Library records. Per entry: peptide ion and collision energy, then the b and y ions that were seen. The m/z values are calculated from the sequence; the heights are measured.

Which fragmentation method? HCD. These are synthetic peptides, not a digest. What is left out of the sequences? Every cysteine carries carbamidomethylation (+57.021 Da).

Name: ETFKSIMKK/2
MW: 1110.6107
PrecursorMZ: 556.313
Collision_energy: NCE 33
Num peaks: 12
147.113 999 y1
231.098 120 b2
275.208 400 y2
406.248 190 y3
491.791 150 y8²⁺
593.293 120 b5
606.364 500 y5
706.377 90 b6
734.459 290 y6
837.417 130 b7
881.528 430 y7
965.512 160 b8

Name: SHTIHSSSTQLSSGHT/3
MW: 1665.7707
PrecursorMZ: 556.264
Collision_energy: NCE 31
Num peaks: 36
120.066 40 y1
225.098 759 b2
257.124 190 y2
288.648 320 b5²⁺
301.151 50 y6²⁺
314.146 120 y3
326.146 120 b3
332.164 280 b6²⁺
365.180 40 y7²⁺
375.680 230 b7²⁺
401.178 420 y4
415.704 40 y8²⁺
419.196 180 b8²⁺
439.230 120 b4
469.720 120 b9²⁺
488.210 999 y5
502.736 30 y10²⁺
533.749 549 b10²⁺
576.289 220 b5
590.291 170 b11²⁺
601.294 779 y6
614.781 180 y12²⁺
633.807 40 b12²⁺
663.321 100 b6
671.323 40 y13²⁺
705.834 30 b14²⁺
721.847 240 y14²⁺
729.353 210 y7
750.353 70 b7
830.400 170 y8
837.385 80 b8
917.432 140 y9
938.433 70 b9
1004.464 110 y10
1066.491 120 b10
1091.496 70 y11

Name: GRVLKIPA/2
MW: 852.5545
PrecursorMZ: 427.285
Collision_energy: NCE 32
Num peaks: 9
187.108 999 y2
214.130 20 b2
300.192 20 y3
313.198 10 b3
334.234 80 b6²⁺
382.761 20 b7²⁺
426.282 60 b4
554.377 589 b5
667.461 310 b6

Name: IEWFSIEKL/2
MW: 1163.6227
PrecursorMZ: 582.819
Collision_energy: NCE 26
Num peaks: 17
132.102 30 y1
243.134 519 b2
260.197 90 y2
389.239 70 y3
429.213 100 b3
461.755 100 y7²⁺
502.324 40 y4
517.271 10 b8²⁺
576.282 30 b4
589.356 240 y5
663.314 50 b5
736.424 300 y6
776.398 10 b6
905.440 30 b7
922.503 999 y7
1033.535 40 b8
1051.546 310 y8

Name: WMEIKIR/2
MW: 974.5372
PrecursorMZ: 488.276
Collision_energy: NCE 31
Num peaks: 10
175.119 140 y1
288.203 90 y2
318.127 120 b2
329.716 20 y5²⁺
395.236 140 y6²⁺
416.298 150 y3
447.170 80 b3
529.382 290 y4
658.425 999 y5
789.465 589 y6

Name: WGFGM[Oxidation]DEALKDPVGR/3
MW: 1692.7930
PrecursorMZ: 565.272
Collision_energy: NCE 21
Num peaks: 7
244.108 285 b2
428.262 428 y4
492.777 143 y9²⁺
633.777 143 b11²⁺
652.319 714 y12²⁺
725.853 714 y13²⁺
754.364 999 y14²⁺

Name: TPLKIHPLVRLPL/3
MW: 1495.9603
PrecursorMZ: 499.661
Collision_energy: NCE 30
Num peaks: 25
199.108 92 b2
229.155 112 y2
312.192 31 b3
342.239 10 y3
345.719 51 b6²⁺
394.245 31 b7²⁺
404.276 999 y7²⁺
440.287 41 b4
450.787 31 b8²⁺
472.806 133 y8²⁺
498.340 51 y4
500.321 357 b9²⁺
529.348 51 y9²⁺
553.371 51 b5
578.372 10 b10²⁺
593.395 285 y10²⁺
597.408 367 y5
634.914 20 b11²⁺
649.937 448 y11²⁺
690.430 214 b6
698.464 204 y12²⁺
710.492 204 y6
807.545 489 y7
944.604 82 y8
1057.688 31 y9

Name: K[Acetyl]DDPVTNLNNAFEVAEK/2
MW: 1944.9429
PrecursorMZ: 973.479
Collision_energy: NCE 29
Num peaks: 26
147.113 150 y1
276.155 160 y2
286.140 370 b2
347.193 470 y3
401.167 999 b3
446.261 270 y4
498.219 140 b4
575.304 220 y5
597.288 310 b5
675.338 40 y12²⁺
698.336 140 b6
722.372 220 y6
773.399 210 y14²⁺
793.409 150 y7
812.378 80 b7
830.912 40 y15²⁺
907.452 180 y8
925.463 120 b8
1021.495 420 y9
1039.505 20 b9
1134.579 250 y10
1224.585 20 b11
1248.622 300 y11
1349.670 519 y12
1448.738 60 y13
1545.791 190 y14

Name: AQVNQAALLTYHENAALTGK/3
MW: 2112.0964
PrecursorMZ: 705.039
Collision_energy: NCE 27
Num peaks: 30
147.113 20 y1
200.103 999 b2
204.134 70 y2
299.171 180 b3
305.182 100 y3
413.214 60 b4
418.266 40 y4
470.746 40 y9²⁺
489.303 20 y5
541.273 40 b5
552.278 30 y10²⁺
560.340 10 y6
602.801 100 y11²⁺
612.310 20 b6
659.344 90 y12²⁺
674.383 30 y7
715.886 120 y13²⁺
751.404 280 y14²⁺
786.923 380 y15²⁺
803.426 50 y8
850.952 190 y16²⁺
907.973 679 y17²⁺
940.485 100 y9
957.508 819 y18²⁺
1103.548 60 y10
1204.596 100 y11
1317.680 60 y12
1430.764 40 y13
1501.801 20 y14
1572.838 10 y15

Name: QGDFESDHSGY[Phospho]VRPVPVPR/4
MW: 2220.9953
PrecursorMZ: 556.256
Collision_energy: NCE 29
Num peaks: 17
175.119 20 y1
186.087 20 b2
272.172 20 y2
468.293 80 y4
481.913 320 y12³⁺
520.256 90 y13³⁺
549.266 999 y14³⁺
592.281 569 y15³⁺
610.321 250 y10²⁺
641.303 360 y16³⁺
653.837 500 y11²⁺
664.414 60 y6
679.646 160 y17³⁺
698.653 230 y18³⁺
722.366 120 y12²⁺
779.880 30 y13²⁺
823.396 60 y14²⁺

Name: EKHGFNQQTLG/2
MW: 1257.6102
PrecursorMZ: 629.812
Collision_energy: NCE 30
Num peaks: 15
189.123 739 y2
258.145 200 b2
290.171 200 y3
421.201 180 b7²⁺
452.225 120 b4
485.230 380 b8²⁺
535.754 999 b9²⁺
565.291 120 y10²⁺
592.296 519 b10²⁺
599.294 160 b5
713.337 200 b6
841.395 280 b7
969.454 539 b8
1001.480 220 y9
1070.501 180 b9

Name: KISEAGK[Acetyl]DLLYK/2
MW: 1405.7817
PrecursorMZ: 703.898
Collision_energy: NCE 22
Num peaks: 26
147.113 268 y1
242.186 378 b2
310.176 585 y2
329.218 73 b3
423.260 146 y3
458.261 183 b4
492.772 61 b9²⁺
529.298 207 b5
536.344 451 y4
549.314 98 b10²⁺
583.309 61 y10²⁺
586.320 37 b6
630.845 98 b11²⁺
639.851 183 y11²⁺
651.371 146 y5
756.425 110 b7
821.477 49 y6
871.452 353 b8
878.498 329 y7
949.535 244 y8
984.536 122 b9
1078.578 110 y9
1097.620 329 b10
1165.610 999 y10
1260.683 231 b11
1278.694 414 y11

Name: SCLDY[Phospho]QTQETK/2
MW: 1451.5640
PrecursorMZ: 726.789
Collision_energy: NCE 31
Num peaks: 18
147.113 90 y1
248.070 999 b2
248.160 220 y2
361.154 100 b3
377.203 130 y3
476.181 100 b4
505.262 160 y4
546.716 20 y8²⁺
603.258 180 y9²⁺
606.309 300 y5
683.273 90 y10²⁺
719.211 50 b5
734.368 170 y6
847.269 20 b6
948.317 20 b7
977.398 390 y7
1092.425 929 y8
1205.509 779 y9

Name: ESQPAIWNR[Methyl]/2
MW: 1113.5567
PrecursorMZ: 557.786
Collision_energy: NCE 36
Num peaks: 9
189.135 130 y1
303.178 70 y2
345.140 20 b3
385.719 90 y6²⁺
489.257 350 y3
602.341 200 y4
673.378 190 y5
770.431 999 y6
898.489 20 y7